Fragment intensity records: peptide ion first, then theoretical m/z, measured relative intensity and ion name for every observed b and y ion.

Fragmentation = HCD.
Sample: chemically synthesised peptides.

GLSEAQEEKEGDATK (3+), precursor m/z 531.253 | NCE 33
147.113 534 y1
171.113 460 b2
248.160 131 y2
258.145 131 b3
319.198 300 y3
491.246 215 y5
567.767 243 y10^2
603.286 785 y11^2
620.289 196 y6
667.807 355 y12^2
711.323 999 y13^2
748.384 230 y7
877.426 309 y8
1006.469 186 y9

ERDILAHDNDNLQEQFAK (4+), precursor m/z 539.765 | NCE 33
147.113 121 y1
183.113 29 y3^2
218.150 135 y2
311.663 4 y5^2
365.218 170 y3
401.178 76 b3
418.225 63 b7^2
469.560 21 b12^3
475.738 167 b8^2
493.277 101 y4
514.262 132 b4
532.760 177 b9^2
590.273 719 b10^2
622.320 458 y5
624.302 30 y16^3
627.346 137 b5
647.295 999 b11^2
698.383 247 b6
703.837 184 b12^2
750.378 245 y6
767.866 20 b13^2
832.387 9 b14^2
835.442 94 b7
863.462 11 y7
950.469 40 b8

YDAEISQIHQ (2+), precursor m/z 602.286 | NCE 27
147.076 495 y1
279.098 883 b2
284.135 343 y2
350.135 375 b3
363.201 34 y6^2
397.219 144 y3
463.241 21 y8^2
479.177 417 b4
525.278 112 y4
529.251 28 b9^2
592.261 90 b5
612.310 999 y5
679.293 16 b6
725.394 728 y6
807.352 23 b7
854.437 354 y7
920.436 19 b8
925.474 661 y8
1040.501 326 y9
1057.495 207 b9

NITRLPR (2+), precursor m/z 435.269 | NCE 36
175.119 999 y1
228.134 435 b2
243.145 72 b4^2
271.182 126 y4^2
272.172 838 y2
299.687 29 b5^2
321.706 240 y5^2
329.182 77 b3
378.248 180 y6^2
385.256 667 y3
485.283 476 b4
541.357 41 y4
598.367 169 b5
642.405 207 y5
695.420 98 b6
755.489 12 y6

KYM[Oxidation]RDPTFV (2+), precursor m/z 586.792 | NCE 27
118.086 69 y1
265.155 397 y2
454.718 317 b7^2
463.255 399 y4
528.253 999 b8^2
578.282 502 y5
710.329 618 b5
881.419 146 y7
908.429 118 b7
1044.482 456 y8